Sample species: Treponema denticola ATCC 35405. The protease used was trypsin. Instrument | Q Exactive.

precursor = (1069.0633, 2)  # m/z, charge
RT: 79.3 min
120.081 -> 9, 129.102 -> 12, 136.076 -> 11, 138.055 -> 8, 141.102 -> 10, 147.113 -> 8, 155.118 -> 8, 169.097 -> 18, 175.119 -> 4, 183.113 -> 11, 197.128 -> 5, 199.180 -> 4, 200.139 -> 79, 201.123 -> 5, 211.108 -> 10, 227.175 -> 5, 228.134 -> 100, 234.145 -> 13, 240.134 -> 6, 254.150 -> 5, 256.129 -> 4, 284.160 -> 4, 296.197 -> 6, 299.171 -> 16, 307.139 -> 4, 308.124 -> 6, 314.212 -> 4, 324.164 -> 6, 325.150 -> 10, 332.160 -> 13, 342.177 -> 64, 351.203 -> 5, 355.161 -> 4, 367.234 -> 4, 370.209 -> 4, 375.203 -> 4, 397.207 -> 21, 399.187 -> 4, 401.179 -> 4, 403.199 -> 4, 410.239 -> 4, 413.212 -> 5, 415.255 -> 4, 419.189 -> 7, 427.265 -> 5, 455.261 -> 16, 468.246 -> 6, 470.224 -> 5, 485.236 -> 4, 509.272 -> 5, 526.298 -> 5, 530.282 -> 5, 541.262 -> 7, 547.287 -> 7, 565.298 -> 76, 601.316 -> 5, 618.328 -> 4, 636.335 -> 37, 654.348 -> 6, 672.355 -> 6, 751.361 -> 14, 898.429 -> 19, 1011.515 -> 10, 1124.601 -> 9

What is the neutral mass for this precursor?
That works out to 2136.112 Da: (m/z − 1.00728) × 2.

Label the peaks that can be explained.
ion	m/z
b2	228.134
a2	200.139
y5	565.298
b3	342.177
y6	636.335
y3	397.207
y8	898.429
internal-AP	169.097
internal-NIA	299.171
b4	455.261
y7	751.361
internal-PAY	332.160
y2	234.145
y1-H2O	129.102
internal-SI-H2O	183.113
immonium Y	136.076
y9	1011.515
b2-NH3	211.108
b3-NH3	325.150
internal-AP-CO	141.102
immonium F	120.081
y10	1124.601
y1	147.113
internal-PAYS	419.189
y5-H2O	547.287
b3-H2O	324.164
y4	468.246
internal-APA	240.134
y12-NH3++	654.348
a4	427.265
internal-IL	227.175
b5	526.298
internal-SI	201.123
b5-NH3	509.272
internal-IL-CO	199.180
internal-DAPA	355.161
y6-H2O	618.328
internal-NIAA	370.209
internal-TSIL	415.255
internal-APAY	403.199

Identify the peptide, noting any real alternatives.
NINIAADTSILIFDAPAYSK
Confidence: high